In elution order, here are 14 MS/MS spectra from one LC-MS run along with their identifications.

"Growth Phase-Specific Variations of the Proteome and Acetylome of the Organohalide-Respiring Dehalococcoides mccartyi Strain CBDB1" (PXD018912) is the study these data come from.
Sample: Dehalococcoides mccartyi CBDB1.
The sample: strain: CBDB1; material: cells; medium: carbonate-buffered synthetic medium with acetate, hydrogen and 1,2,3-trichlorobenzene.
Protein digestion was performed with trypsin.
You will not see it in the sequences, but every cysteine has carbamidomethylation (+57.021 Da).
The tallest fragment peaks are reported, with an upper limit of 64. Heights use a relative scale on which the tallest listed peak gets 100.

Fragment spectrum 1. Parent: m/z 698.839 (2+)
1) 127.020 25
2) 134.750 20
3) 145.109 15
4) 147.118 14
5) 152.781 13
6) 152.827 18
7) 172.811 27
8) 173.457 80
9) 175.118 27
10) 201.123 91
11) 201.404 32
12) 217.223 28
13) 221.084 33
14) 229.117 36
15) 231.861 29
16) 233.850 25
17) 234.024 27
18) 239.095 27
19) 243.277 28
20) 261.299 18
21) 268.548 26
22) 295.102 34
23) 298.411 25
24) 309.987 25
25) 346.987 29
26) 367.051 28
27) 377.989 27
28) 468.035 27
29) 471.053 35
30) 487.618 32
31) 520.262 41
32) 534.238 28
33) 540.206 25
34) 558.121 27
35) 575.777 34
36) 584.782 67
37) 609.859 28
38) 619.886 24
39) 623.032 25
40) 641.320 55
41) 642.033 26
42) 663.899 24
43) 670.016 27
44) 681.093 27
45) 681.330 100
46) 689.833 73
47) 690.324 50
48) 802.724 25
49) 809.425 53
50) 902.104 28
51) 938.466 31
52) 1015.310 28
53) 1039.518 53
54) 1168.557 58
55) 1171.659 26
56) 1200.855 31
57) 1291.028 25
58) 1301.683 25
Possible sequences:
1. DIETEKQNYTR	99%
Modifications: none
Formula: C58H93N17O23
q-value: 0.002
Protein's organism: Dehalococcoides mccartyi
Fragment ions: y1 (175.118) | a2 (201.123) | b2 (229.117) | y8²⁺ (520.262) | y9-H2O²⁺ (575.777) | y9²⁺ (584.782) | y10²⁺ (641.320) | y5 (681.330) | precursor-H2O²⁺ (689.833) | precursor-NH3²⁺ (690.324) | y6 (809.425) | y7 (938.466) | y8 (1039.518) | y9 (1168.557)

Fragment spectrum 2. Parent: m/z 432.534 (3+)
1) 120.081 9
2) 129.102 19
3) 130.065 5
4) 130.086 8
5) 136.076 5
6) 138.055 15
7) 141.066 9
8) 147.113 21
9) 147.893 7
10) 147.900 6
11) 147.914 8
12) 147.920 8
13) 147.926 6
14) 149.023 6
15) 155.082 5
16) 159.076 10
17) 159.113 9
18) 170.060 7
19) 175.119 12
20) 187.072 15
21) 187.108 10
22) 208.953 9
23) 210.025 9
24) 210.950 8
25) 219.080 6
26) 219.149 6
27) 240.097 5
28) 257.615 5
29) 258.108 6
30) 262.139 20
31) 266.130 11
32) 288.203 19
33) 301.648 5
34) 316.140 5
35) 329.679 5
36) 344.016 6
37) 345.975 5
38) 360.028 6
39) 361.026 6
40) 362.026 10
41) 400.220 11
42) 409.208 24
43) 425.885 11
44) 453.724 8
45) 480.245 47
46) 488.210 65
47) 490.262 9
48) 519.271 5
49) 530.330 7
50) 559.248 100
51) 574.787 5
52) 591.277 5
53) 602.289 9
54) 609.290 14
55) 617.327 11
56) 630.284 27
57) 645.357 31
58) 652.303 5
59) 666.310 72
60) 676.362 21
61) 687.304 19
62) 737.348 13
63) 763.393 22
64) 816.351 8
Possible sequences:
1. TRDDAAGEAFDK	99%
Modifications: none
Formula: C53H82N16O22
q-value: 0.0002
Protein's organism: Dehalococcoides mccartyi
Fragment ions: imm. F (120.081) | y1-H2O (129.102) | y1-NH3 (130.086) | y1 (147.113) | int(DA-CO) (159.076) | int(DA) (187.072) | int(DAA) (258.108) | y2 (262.139) | y3 (409.208) | y4 (480.245) | b4 (488.210) | b5 (559.248) | y5-H2O (591.277) | a6 (602.289) | y5 (609.290) | b6 (630.284) | y6 (666.310) | b7 (687.304) | y7 (737.348) | b8 (816.351)

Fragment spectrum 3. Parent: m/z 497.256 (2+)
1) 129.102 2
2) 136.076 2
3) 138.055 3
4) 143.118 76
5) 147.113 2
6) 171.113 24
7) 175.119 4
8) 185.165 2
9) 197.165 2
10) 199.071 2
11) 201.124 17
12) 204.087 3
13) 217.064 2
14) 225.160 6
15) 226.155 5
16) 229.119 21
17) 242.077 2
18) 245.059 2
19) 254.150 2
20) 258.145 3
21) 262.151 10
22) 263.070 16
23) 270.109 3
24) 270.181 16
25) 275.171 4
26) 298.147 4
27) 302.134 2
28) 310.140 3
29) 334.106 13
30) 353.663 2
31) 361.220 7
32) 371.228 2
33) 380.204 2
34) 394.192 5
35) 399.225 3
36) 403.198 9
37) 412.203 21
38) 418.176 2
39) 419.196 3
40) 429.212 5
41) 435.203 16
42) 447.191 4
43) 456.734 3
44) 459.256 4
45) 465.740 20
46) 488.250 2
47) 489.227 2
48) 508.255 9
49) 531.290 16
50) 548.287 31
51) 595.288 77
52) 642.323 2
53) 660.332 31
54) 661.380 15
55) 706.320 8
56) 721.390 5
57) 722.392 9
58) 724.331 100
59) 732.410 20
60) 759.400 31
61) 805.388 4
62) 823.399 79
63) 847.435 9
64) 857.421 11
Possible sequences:
1. GIVESM(ox)VSR	99%
Modifications: oxidation on M6
Formula: C40H72N12O15S
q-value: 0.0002
Protein's organism: Dehalococcoides mccartyi
Fragment ions: a2 (143.118) | b2 (171.113) | y1 (175.119) | int(VE-CO) (201.124) | int(VE) (229.119) | y2 (262.151) | b3 (270.181) | y5²⁺ (298.147) | y6-H2O²⁺ (353.663) | y3 (361.220) | a4 (371.228) | y7-CH4SO²⁺ (380.204) | b4 (399.225) | y7-H2O²⁺ (403.198) | y7²⁺ (412.203) | precursor-H2O²⁺ (488.250) | y4 (508.255) | y5-CH4SO (531.290) | y5 (595.288) | y6-CH4SO (660.332) | y6-H2O (706.320) | y6 (724.331) | y7-CH4SO (759.400) | y7-H2O (805.388) | y7 (823.399)
Likely also present: M(ox)DAILCQK [z=2] - y1 (147.113) | b2 (263.070) | y2 (275.171) | b3 (334.106) | y3 (435.203) | b4 (447.191) | y4 (548.287) | y6 (732.410) | y7 (847.435)

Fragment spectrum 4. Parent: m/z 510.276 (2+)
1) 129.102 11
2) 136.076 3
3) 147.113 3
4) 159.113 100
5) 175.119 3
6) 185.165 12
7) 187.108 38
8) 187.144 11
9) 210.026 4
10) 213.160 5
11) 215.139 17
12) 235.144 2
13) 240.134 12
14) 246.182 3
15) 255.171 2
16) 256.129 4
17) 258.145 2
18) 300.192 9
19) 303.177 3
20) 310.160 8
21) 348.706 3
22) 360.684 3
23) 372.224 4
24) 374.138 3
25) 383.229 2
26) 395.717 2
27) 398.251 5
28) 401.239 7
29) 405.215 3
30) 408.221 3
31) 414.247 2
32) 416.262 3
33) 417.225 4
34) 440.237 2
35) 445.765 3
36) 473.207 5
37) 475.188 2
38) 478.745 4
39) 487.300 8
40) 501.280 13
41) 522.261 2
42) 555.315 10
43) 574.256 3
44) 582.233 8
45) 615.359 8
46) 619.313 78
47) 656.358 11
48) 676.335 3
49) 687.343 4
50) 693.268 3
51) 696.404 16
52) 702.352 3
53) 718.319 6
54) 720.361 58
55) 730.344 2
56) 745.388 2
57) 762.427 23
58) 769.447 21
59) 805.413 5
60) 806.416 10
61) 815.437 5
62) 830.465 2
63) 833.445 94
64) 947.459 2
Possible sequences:
1. SVITPM(ox)EVK	99%
Modifications: oxidation on M6
Formula: C44H78N10O15S
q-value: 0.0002
Fragment ions: y1-H2O (129.102) | y1 (147.113) | a2 (159.113) | int(VI-CO) (185.165) | b2 (187.108) | int(IT-CO) (187.144) | int(VI) (213.160) | int(IT) (215.139) | y2 (246.182) | b3 (300.192) | y5²⁺ (310.160) | y6²⁺ (360.684) | int(PM(ox)E) (374.138) | b4-H2O (383.229) | b4 (401.239) | y7-H2O²⁺ (408.221) | y7²⁺ (417.225) | int(PM(ox)EV) (473.207) | int(TPM(ox)E) (475.188) | y4 (522.261) | y5-CH4SO (555.315) | y5 (619.313) | y6-CH4SO (656.358) | y6-H2O (702.352) | y6 (720.361) | y7-CH4SO (769.447) | y7-H2O (815.437) | y7 (833.445)

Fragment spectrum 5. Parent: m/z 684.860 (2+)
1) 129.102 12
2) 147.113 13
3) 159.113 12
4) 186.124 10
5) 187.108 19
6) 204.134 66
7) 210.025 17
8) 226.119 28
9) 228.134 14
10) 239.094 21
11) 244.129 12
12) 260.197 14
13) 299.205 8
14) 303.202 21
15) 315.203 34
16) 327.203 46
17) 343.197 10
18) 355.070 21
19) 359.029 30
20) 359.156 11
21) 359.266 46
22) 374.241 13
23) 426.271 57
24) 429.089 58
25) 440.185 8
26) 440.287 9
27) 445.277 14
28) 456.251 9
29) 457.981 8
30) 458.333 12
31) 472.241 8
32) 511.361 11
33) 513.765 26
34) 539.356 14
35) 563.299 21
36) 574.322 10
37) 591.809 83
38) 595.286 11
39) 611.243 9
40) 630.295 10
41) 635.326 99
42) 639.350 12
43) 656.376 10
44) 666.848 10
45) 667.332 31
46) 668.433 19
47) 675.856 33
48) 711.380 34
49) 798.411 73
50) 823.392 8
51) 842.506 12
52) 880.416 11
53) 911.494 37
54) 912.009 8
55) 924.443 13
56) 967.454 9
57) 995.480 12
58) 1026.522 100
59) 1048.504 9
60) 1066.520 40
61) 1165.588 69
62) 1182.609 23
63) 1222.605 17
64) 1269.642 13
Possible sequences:
1. VSGVDLSHEAAVGK	99%
Modifications: none
Formula: C58H97N17O21
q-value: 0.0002
Protein's organism: Dehalococcoides mccartyi
Fragment ions: y1-H2O (129.102) | y1 (147.113) | a2 (159.113) | y2-H2O (186.124) | b2 (187.108) | y2 (204.134) | b3-H2O (226.119) | int(AVG) (228.134) | b3 (244.129) | y3 (303.202) | a4 (315.203) | b4 (343.197) | int(SGVD) (359.156) | y4 (374.241) | y5 (445.277) | y9²⁺ (456.251) | y10²⁺ (513.765) | y11²⁺ (563.299) | y6 (574.322) | y12²⁺ (591.809) | y13²⁺ (635.326) | precursor-H2O²⁺ (675.856) | y7 (711.380) | y8 (798.411) | y9 (911.494) | b9 (924.443) | b10 (995.480) | y10 (1026.522) | b11-H2O (1048.504) | b11 (1066.520) | b12 (1165.588) | y12 (1182.609) | b13 (1222.605) | y13 (1269.642)

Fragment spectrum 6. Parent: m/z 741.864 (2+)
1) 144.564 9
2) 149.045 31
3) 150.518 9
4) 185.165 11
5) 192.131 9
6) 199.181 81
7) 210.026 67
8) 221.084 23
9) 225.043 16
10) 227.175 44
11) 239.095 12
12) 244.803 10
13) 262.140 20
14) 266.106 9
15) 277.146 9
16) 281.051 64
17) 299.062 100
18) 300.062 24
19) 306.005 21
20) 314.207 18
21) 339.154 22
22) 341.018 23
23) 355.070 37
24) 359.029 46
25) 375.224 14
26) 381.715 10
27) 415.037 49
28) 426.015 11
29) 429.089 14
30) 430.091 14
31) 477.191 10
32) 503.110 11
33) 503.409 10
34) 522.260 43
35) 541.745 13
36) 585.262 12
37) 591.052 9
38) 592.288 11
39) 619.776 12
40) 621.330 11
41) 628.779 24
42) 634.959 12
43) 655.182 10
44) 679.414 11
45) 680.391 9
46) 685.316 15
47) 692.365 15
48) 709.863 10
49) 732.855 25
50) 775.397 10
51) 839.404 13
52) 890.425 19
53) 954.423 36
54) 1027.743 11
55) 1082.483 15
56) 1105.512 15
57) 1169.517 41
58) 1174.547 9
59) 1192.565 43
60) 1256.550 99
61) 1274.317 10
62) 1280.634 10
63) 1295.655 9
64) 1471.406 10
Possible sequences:
1. ILSSQDM(ox)AVM(ox)LDK	99%
Modifications: oxidation on M7 and oxidation on M10
Formula: C61H107N15O23S2
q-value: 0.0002
Protein's organism: Dehalococcoides mccartyi
Fragment ions: a2 (199.181) | b2 (227.175) | y2 (262.140) | b3 (314.207) | y3 (375.224) | y4 (522.260) | y9²⁺ (541.745) | y10²⁺ (585.262) | y11-H2O²⁺ (619.776) | y5 (621.330) | y11²⁺ (628.779) | y12²⁺ (685.316) | y6 (692.365) | precursor-CH4SO²⁺ (709.863) | precursor-H2O²⁺ (732.855) | y7-CH4SO (775.397) | y7 (839.404) | y8-CH4SO (890.425) | y8 (954.423) | y9 (1082.483) | y10-CH4SO (1105.512) | y10 (1169.517) | y11 (1256.550)

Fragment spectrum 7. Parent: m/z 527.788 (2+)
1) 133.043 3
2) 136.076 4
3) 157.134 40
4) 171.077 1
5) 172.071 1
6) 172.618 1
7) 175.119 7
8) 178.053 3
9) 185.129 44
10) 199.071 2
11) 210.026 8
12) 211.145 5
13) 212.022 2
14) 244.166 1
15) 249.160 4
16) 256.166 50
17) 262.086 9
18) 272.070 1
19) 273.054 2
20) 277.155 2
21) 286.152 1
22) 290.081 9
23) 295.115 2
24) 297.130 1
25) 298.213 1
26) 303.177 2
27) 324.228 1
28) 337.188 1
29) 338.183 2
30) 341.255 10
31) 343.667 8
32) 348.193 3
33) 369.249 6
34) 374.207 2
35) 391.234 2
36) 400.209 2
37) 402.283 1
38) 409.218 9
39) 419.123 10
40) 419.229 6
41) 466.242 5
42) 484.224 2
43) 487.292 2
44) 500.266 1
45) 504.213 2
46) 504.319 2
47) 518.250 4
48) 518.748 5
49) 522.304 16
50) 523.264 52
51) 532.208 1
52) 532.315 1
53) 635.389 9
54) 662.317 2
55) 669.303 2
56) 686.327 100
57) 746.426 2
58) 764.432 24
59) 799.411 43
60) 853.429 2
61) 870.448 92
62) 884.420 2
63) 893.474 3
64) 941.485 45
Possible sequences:
1. IAALYGYQR	99%
Modifications: none
Formula: C49H75N13O13
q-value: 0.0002
Protein's organism: Dehalococcoides mccartyi
Fragment ions: imm. Y (136.076) | a2 (157.134) | y1 (175.119) | b2 (185.129) | int(LY-CO) (249.160) | b3 (256.166) | int(LY) (277.155) | y2-NH3 (286.152) | y2 (303.177) | a4 (341.255) | y5²⁺ (343.667) | int(ALY) (348.193) | b4 (369.249) | y6²⁺ (400.209) | int(AALY) (419.229) | y3 (466.242) | a5 (504.319) | y4 (523.264) | b5 (532.315) | y5-NH3 (669.303) | y5 (686.327) | y6 (799.411) | y7-NH3 (853.429) | y7 (870.448) | y8 (941.485)

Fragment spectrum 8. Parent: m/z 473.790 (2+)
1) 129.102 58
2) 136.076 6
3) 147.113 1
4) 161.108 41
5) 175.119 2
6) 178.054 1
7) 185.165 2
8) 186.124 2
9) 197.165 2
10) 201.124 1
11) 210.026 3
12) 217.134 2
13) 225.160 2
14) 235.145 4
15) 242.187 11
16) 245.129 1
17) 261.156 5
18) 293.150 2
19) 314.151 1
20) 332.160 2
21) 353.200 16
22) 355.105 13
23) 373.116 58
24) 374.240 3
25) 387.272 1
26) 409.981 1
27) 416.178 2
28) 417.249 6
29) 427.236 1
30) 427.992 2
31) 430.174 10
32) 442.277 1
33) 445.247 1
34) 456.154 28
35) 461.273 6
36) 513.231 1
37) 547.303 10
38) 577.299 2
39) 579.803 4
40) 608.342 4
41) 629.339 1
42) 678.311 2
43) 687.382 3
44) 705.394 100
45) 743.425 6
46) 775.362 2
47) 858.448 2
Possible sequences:
1. LKPFSIGGK	99%
Modifications: none
Formula: C45H75N11O11
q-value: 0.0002
Protein's organism: Dehalococcoides mccartyi
Fragment ions: y1-H2O (129.102) | y1 (147.113) | y2-H2O (186.124) | b2-NH3 (225.160) | b4-NH3²⁺ (235.145) | b2 (242.187) | y3 (261.156) | int(PFS-H2O) (314.151) | int(PFS) (332.160) | y7²⁺ (353.200) | y4 (374.240) | y8²⁺ (417.249) | int(PFSI) (445.247) | y5 (461.273) | y6 (608.342) | y7-H2O (687.382) | y7 (705.394)

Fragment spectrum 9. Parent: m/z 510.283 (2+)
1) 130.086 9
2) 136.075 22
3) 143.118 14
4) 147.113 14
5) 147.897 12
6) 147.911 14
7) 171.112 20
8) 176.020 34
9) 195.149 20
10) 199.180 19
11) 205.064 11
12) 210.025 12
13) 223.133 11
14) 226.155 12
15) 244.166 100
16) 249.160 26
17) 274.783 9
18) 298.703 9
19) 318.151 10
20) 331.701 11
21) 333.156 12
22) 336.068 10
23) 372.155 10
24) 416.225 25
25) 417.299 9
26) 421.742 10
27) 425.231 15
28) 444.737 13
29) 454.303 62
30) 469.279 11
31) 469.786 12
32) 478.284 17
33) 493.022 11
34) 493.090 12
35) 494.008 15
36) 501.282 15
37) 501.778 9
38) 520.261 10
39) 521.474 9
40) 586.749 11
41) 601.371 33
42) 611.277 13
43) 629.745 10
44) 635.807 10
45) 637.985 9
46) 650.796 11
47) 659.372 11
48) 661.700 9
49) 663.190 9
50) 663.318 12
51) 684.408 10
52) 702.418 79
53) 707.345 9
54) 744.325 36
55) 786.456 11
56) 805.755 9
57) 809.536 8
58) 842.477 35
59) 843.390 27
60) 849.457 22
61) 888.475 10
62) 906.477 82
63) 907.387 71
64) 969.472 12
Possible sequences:
1. LGM(ox)TFPLPK	99%
Modifications: oxidation on M3
Formula: C48H78N10O12S
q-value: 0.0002
Protein's organism: Dehalococcoides mccartyi
Fragment ions: y1-NH3 (130.086) | a2 (143.118) | y1 (147.113) | b2 (171.112) | int(GM(ox)) (205.064) | y2-H2O (226.155) | y2 (244.166) | b3 (318.151) | y7-H2O²⁺ (416.225) | y7²⁺ (425.231) | y8-H2O²⁺ (444.737) | y4 (454.303) | precursor-CH4SO²⁺ (478.284) | precursor-H2O²⁺ (501.282) | y5 (601.371) | b6 (663.318) | y6-H2O (684.408) | y6 (702.418) | y8-CH4SO (842.477) | y7 (849.457) | y8 (906.477)

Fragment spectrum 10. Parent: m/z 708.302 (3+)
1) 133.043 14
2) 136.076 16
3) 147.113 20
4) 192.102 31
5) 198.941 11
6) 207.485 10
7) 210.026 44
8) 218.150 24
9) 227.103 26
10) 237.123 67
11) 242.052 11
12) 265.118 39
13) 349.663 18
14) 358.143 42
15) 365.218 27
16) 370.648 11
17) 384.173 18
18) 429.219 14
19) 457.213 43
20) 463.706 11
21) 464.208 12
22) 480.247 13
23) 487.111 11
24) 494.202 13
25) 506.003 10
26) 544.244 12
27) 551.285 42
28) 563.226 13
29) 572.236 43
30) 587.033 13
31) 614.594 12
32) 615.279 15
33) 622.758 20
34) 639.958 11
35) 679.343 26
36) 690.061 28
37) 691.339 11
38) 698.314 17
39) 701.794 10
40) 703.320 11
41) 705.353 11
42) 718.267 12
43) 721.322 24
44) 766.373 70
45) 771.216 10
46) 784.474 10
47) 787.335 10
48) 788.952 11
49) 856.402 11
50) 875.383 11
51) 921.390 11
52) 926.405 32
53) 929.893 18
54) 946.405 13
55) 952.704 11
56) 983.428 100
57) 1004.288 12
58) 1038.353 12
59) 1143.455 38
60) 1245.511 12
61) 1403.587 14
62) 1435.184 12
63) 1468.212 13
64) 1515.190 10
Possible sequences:
1. YTPEMVSATCGCSQADFAK	99%
Modifications: only the fixed ones
Formula: C88H135N23O32S3
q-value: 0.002
Protein's organism: Dehalococcoides mccartyi
Fragment ions: imm. C(cam) (133.043) | imm. Y (136.076) | y1 (147.113) | y2 (218.150) | int(PE) (227.103) | a2 (237.123) | b2 (265.118) | int(PEM) (358.143) | y3 (365.218) | int(PEMV) (457.213) | y8²⁺ (463.706) | y8²⁺ isotope (464.208) | y4 (480.247) | int(PEMVS) (544.244) | y5 (551.285) | y10-H2O²⁺ (563.226) | y10²⁺ (572.236) | int(PEMVSA) (615.279) | y11²⁺ (622.758) | y6 (679.343) | y13²⁺ (701.794) | b6-H2O (703.320) | b6 (721.322) | y7 (766.373) | y17-NH3²⁺ (921.390) | y8 (926.405) | y17²⁺ (929.893) | y9 (983.428) | y10 (1143.455)

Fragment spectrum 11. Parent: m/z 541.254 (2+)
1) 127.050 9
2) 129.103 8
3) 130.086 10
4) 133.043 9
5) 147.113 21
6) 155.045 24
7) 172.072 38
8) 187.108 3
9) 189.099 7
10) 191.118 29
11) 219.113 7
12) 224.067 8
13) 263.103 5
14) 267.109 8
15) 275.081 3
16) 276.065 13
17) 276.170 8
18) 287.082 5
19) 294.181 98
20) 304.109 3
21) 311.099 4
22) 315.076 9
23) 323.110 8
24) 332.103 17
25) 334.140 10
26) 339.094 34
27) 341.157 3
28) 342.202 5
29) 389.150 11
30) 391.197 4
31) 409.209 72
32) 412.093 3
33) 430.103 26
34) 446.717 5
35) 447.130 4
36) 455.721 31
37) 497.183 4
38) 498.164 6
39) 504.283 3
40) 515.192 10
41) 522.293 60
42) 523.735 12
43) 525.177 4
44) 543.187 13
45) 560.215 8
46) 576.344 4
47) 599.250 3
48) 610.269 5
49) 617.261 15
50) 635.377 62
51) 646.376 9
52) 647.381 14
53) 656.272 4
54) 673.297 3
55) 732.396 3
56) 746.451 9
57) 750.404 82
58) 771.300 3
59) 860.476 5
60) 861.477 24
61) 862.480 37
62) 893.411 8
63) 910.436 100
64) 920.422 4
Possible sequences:
1. GNCDLLDFK	99%
Modifications: only the fixed ones
Formula: C46H72N12O16S
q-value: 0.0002
Protein's organism: Dehalococcoides mccartyi
Fragment ions: y1-H2O (129.103) | y1-NH3 (130.086) | imm. C(cam) (133.043) | y1 (147.113) | b2-NH3 (155.045) | b2 (172.072) | int(DF) (263.103) | int(NC) (275.081) | int(CD) (276.065) | y2-H2O (276.170) | y2 (294.181) | a3 (304.109) | b3-NH3 (315.076) | b3 (332.103) | int(DLL) (342.202) | int(CDL) (389.150) | y3-H2O (391.197) | y3 (409.209) | b4-NH3 (430.103) | y7-H2O²⁺ (446.717) | b4 (447.130) | y7²⁺ (455.721) | y4-H2O (504.283) | y4 (522.293) | b5-NH3 (543.187) | b5 (560.215) | y5 (635.377) | b6-NH3 (656.272) | b6 (673.297) | y6-H2O (732.396) | y6 (750.404) | b7-NH3 (771.300) | y7-NH3 (893.411) | y7 (910.436)

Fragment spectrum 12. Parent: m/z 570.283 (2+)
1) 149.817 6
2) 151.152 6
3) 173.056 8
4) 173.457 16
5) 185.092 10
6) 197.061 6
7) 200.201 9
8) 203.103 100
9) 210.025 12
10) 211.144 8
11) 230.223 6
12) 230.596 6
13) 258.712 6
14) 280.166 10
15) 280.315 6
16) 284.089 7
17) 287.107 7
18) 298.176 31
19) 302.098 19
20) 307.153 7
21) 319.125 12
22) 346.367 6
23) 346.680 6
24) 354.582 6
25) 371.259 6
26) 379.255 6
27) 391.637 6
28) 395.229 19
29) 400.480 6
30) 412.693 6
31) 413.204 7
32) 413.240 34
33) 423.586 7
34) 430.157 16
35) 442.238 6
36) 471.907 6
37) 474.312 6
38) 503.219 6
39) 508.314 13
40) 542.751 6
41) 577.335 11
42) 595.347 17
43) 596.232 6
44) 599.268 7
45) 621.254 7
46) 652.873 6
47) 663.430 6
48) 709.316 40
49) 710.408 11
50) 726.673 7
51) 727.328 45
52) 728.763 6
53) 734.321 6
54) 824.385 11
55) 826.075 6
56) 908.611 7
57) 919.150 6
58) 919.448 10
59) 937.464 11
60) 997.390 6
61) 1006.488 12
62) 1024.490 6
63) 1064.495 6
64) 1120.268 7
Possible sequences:
1. DGEQPSLPLSP	99%
Modifications: none
Formula: C49H78N12O19
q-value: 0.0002
Protein's organism: Dehalococcoides mccartyi
Fragment ions: b2 (173.056) | y2-H2O (185.092) | y2 (203.103) | int(LP) (211.144) | b3-H2O (284.089) | y3-H2O (298.176) | b3 (302.098) | y4-H2O (395.229) | y4 (413.240) | b4 (430.157) | y5-H2O (508.314) | y6-H2O (595.347) | b6-H2O (596.232) | b7-H2O (709.316) | y7 (710.408) | b7 (727.328) | b8 (824.385) | b9-H2O (919.448) | b9 (937.464) | b10-H2O (1006.488) | b10 (1024.490)

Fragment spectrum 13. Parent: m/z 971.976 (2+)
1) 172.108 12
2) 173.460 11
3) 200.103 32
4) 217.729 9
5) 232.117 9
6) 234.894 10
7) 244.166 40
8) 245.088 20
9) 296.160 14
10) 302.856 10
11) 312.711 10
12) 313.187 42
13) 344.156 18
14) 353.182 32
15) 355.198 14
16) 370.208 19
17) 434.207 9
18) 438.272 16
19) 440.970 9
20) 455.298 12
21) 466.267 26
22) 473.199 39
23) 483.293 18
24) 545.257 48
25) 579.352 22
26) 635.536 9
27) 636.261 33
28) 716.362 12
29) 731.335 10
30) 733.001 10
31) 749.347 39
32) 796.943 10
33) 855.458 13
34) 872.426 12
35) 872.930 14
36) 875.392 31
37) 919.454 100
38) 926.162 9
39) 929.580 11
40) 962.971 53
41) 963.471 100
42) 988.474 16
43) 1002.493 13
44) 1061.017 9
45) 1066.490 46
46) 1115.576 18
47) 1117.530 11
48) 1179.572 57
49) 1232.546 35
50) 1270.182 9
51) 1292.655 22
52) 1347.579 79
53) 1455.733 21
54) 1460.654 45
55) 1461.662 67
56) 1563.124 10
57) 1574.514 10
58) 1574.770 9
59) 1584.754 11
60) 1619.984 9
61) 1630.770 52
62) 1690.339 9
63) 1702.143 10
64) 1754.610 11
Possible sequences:
1. QAIGLLDDELCAVGDEPK	99%
Modifications: only the fixed ones
Formula: C82H135N21O31S
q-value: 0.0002
Protein's organism: Dehalococcoides mccartyi
Fragment ions: a2 (172.108) | b2 (200.103) | y2 (244.166) | b3-NH3 (296.160) | b3 (313.187) | b4-NH3 (353.182) | y3-H2O (355.198) | b4 (370.208) | a5 (455.298) | b5-NH3 (466.267) | b5 (483.293) | y5 (545.257) | b6-NH3 (579.352) | y16²⁺ (872.426) | y16²⁺ isotope (872.930) | y8 (875.392) | precursor-H2O²⁺ (962.971) | precursor-NH3²⁺ (963.471) | y9 (988.474) | y10 (1117.530) | y11 (1232.546) | y12 (1347.579) | b14 (1455.733) | y13 (1460.654) | y13 isotope (1461.662) | y15 (1630.770)

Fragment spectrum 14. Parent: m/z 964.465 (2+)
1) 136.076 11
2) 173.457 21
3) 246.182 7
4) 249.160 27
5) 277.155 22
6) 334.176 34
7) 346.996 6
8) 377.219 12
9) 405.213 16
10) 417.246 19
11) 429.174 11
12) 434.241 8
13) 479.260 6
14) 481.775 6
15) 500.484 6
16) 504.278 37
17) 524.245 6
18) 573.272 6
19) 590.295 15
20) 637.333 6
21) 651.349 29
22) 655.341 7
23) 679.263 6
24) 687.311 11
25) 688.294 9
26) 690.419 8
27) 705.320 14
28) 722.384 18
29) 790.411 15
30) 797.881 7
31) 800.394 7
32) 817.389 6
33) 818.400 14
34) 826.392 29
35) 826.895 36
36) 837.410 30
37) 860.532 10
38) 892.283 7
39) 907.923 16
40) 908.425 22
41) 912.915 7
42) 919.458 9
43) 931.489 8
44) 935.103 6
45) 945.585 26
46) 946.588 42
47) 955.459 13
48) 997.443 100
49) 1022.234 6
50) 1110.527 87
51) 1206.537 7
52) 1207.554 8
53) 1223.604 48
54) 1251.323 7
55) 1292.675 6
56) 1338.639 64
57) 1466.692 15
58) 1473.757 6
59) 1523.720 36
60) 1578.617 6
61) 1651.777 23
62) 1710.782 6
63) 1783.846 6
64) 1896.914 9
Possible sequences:
1. LYGAGQDLLCDAFSGNVK	99%
Modifications: only the fixed ones
Formula: C84H130N22O28S
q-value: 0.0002
Protein's organism: Dehalococcoides mccartyi
Fragment ions: imm. Y (136.076) | y2 (246.182) | a2 (249.160) | b2 (277.155) | b3 (334.176) | a4 (377.219) | b4 (405.213) | y4 (417.246) | y5 (504.278) | b6-NH3 (573.272) | b6 (590.295) | y6 (651.349) | b7-H2O (687.311) | b7-NH3 (688.294) | b7 (705.320) | y7 (722.384) | a8 (790.411) | y15²⁺ (797.881) | b8-H2O (800.394) | y16-H2O²⁺ (817.389) | b8 (818.400) | y16²⁺ (826.392) | y16²⁺ isotope (826.895) | y8 (837.410) | y17²⁺ (907.923) | y17²⁺ isotope (908.425) | b9 (931.489) | precursor-H2O²⁺ (955.459) | y9 (997.443) | y10 (1110.527) | b11 (1206.537) | y11 (1223.604) | y12 (1338.639) | y13 (1466.692) | y14 (1523.720) | y16 (1651.777)